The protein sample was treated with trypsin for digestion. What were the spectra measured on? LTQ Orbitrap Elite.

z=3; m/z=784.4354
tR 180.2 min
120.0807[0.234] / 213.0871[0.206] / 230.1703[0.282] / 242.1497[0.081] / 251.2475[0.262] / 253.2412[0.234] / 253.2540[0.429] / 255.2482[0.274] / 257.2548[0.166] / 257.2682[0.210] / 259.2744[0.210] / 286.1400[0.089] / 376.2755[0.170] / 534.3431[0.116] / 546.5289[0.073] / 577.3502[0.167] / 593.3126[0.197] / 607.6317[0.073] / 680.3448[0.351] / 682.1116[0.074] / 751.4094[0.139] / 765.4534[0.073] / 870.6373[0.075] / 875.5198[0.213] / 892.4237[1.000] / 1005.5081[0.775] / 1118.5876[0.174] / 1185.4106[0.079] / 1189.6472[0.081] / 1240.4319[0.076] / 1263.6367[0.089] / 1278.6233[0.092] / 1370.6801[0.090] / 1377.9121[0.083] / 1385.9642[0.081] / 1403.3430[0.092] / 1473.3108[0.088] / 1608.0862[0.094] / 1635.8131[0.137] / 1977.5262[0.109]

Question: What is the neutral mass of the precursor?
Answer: Taking the proton mass 1.00728 off the m/z and then multiplying by 3 gives 2350.284 Da.

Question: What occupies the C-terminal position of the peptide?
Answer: K, lysine.

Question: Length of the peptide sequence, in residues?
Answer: 17 residues.

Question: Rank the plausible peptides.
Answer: (tmt)-DTFSPDLLQLIQSSSNK(tmt) 0.99

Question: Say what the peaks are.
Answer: 892.4237 [b6]; 1005.5081 [b7]; 680.3448 [b4]; 230.1703 [cleaved tag]; 120.0807 [imm(F)]; 213.0871 [internal-PD]; 593.3126 [b3]; 1118.5876 [b8]; 376.2755 [y1]; 577.3502 [y3]; 751.4094 [y5]; 242.1497 [internal-LQ]

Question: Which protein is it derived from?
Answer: Myosin VII (MGAL_10B076755, A0A8B6H951), residues 576 to 592.